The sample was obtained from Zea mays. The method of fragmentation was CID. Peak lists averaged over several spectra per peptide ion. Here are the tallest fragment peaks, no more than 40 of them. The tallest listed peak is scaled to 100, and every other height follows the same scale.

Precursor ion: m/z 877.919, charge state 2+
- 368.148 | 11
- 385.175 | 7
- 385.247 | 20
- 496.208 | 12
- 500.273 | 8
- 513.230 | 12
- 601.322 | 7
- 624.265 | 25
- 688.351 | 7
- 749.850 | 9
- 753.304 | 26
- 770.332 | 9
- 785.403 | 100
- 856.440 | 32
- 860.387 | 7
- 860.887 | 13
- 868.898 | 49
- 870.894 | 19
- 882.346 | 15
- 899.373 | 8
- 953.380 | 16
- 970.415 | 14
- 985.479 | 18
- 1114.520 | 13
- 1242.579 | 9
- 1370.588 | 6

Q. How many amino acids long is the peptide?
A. 15 residues in total.

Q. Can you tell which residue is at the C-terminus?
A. R, that is, arginine.

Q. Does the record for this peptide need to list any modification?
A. No.

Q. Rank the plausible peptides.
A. QQQQQEEAPSTDPIR
Certainty: 99%

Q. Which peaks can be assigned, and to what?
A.
* 368.15 = b3-NH3
* 385.18 = b3
* 385.25 = y3
* 496.21 = b4-NH3
* 500.27 = y4
* 513.23 = b4
* 601.32 = y5
* 624.27 = b5-NH3
* 688.35 = y6
* 749.85 = y13^2+
* 753.30 = b6-NH3
* 770.33 = b6
* 785.40 = y7
* 856.44 = y8
* 868.90 = prec-H2O^2+
* 882.35 = b7-NH3
* 899.37 = b7
* 953.38 = b8-NH3
* 970.42 = b8
* 985.48 = y9
* 1114.52 = y10
* 1242.58 = y11